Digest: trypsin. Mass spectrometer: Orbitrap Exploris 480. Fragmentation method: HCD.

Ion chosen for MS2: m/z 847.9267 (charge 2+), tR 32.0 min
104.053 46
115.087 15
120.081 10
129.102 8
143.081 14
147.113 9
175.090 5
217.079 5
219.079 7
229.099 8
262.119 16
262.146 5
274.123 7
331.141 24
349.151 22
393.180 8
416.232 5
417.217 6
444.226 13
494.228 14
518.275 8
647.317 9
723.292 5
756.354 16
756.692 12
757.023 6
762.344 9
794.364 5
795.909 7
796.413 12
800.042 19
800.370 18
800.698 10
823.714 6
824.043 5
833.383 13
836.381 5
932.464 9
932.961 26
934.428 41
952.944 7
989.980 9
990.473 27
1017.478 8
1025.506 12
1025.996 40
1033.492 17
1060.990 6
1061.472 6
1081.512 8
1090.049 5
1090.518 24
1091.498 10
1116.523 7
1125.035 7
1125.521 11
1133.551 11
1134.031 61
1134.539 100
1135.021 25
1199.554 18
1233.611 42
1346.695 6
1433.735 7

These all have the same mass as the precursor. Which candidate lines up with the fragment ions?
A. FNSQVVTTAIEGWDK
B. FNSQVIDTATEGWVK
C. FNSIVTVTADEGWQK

Choice C, FNSIVTVTADEGWQK.

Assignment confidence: firm
What each peak is: 147.113: y1, 518.275: y4, 647.317: y5, 762.344: y6, 833.383: y7, 934.428: y8, 1033.492: y9, 1134.539: y10, 1233.611: y11, 1346.695: y12, 1433.735: y13, 262.119: b2, 349.151: b3, 129.102: y1-H2O, 1116.523: y10-H2O, 331.141: b3-H2O, 444.226: b4-H2O, 120.081: immonium F
Probable co-eluting peptide: AAMSEADSADKLREDILNDTMDK [z=3] - 143.081: b2, 274.123: b3, 393.180: y3, 494.228: y4, 836.381: y7